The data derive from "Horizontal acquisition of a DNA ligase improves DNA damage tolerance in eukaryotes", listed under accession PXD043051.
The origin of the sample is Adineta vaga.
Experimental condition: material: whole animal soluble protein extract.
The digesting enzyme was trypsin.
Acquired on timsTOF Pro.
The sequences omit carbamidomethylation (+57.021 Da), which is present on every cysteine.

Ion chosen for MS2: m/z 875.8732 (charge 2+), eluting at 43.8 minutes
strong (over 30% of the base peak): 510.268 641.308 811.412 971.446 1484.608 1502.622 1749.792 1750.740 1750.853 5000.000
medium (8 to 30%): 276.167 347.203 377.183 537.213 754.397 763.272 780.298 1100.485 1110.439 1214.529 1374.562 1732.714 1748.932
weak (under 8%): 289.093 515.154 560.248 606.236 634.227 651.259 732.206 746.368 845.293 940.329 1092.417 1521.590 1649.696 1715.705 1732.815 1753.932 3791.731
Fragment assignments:
| m/z | ion |
|---|---|
| 276.167 | y2+ +TR |
| 347.203 | y3+ +A |
| 510.268 | y4+ +Y |
| 641.308 | y5+ +M |
| 754.397 | y6+ +L |
| 811.412 | y7+ +G |
| 971.446 | y8+ +C |
| 1100.485 | y9+ +E |
| 1214.529 | y10+ +N |
| 1374.562 | y11+ +C |
| 1502.622 | y12+ +Q |
| 1649.696 | y13+ +F |
| 377.183 | b3+ +TFQ |
| 537.213 | b4+ +C |
| 651.259 | b5+ +N |
| 780.298 | b6+ +E |
| 940.329 | b7+ +C |
| 1110.439 | b9+ +GL |
| 1484.608 | y12-H2O+ |
| 634.227 | b5-NH3+ |
| 763.272 | b6-NH3+ |
| 1092.417 | b9-H2O+ |
| 1750.740 | precursor+ |
Candidate sequences:
1. TFQCNECGLMYATR, confident
PTMs: only the fixed ones | Mass error: +2.6 ppm | Explained intensity: 62% | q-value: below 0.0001